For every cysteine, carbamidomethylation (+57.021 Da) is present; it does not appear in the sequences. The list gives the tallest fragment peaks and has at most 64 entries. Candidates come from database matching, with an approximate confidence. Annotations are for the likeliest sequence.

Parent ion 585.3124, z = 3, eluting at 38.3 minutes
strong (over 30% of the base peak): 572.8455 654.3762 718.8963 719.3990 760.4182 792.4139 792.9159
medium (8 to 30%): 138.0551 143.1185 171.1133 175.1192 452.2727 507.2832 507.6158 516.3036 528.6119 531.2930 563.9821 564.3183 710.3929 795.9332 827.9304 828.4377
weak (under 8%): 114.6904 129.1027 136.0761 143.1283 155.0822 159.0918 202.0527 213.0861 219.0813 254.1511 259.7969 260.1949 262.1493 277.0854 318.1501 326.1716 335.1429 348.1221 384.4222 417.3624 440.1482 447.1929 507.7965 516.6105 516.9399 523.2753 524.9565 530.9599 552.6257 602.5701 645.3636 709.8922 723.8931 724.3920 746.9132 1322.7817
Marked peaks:
y1	175.1192
y8^2	452.2727
y9^2	516.3036
y10^2	572.8455
y11^2	654.3762
y12^2	718.8963
y13^2	792.4139
y13^3	528.6119
y14^2	827.9304
b2	171.1133
b3	318.1501
b4	447.1929
y11-H2O^2	645.3636
y12-H2O^2	709.8922
y12-NH3^2	710.3929
y13-CH4SO^2	760.4182
y14-CH4SO^2	795.9332
b3-CH4SO	254.1511
a2	143.1185
p-CH4SO^3	563.9821
int AM(ox)	219.0813
int M(ox)E	277.0854
int AM(ox)E	348.1221
int M(ox)EY	440.1482
imm. Y	136.0761
p-CH4SO^3 iso1	564.3183
y12^2 iso1	719.3990
y13^2 iso1	792.9159
y14^2 iso1	828.4377
Hits: {"VAM(ox)EYLQSASRILTR": "99%"}
Theoretical neutral mass: 1752.9193 Da
Share of listed intensity explained: 83%
Backbone bonds with an ion: 8 of 14
Taxon: Homo sapiens

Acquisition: Sample: Homo sapiens. Protease for the digest: trypsin. The experiment used HCD for fragmentation.